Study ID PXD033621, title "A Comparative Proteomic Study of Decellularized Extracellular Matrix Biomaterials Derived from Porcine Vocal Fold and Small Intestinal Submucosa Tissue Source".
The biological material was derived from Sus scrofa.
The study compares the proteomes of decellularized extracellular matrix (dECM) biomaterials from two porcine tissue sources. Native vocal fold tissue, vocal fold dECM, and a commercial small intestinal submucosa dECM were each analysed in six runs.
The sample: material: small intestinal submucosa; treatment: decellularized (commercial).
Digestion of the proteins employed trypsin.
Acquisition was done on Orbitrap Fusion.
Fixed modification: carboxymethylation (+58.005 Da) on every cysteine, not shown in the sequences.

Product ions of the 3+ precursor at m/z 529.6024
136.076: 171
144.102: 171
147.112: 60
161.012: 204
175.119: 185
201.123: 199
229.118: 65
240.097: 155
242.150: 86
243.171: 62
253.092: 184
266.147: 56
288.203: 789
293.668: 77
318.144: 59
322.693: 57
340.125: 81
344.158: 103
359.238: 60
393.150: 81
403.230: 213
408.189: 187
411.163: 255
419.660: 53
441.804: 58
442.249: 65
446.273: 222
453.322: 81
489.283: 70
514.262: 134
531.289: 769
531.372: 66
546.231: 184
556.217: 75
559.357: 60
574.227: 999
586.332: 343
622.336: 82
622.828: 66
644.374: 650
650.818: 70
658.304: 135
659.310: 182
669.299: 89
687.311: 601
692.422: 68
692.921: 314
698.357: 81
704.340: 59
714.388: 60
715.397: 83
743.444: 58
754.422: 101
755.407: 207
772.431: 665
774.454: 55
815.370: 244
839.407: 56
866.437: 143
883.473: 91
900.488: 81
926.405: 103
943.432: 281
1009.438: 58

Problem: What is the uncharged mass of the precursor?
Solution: 1585.785 Da = 3 × (m/z − 1.00728).

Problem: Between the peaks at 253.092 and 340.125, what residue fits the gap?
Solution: Subtraction gives 87.033, which matches the residue mass of serine (S) (87.032).

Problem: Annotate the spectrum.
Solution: 175.119 is y1, 288.203 is y2, 403.230 is y3, 531.289 is y4, 266.147 is y4++, 644.374 is y5, 322.693 is y5++, 772.431 is y6, 900.488 is y7, 253.092 is b2, 340.125 is b3, 411.163 is b4, 574.227 is b5, 687.311 is b6, 344.158 is b6++, 815.370 is b7, 408.189 is b7++, 943.432 is b8, 514.262 is y4-NH3, 754.422 is y6-H2O, 755.407 is y6-NH3, 393.150 is b4-H2O, 556.217 is b5-H2O, 669.299 is b6-H2O, 926.405 is b8-NH3, 546.231 is a5, 201.123 is internal DL-CO, 229.118 is internal DL, 242.150 is internal LQ, 136.076 is imm Y

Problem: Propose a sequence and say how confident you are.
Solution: DHSAYLQQIQDLR
Match confidence: 0.99
Other possibilities: nothing close

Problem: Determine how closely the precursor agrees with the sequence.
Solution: The calculated m/z comes out at 529.6022, for an error of +0.3 ppm.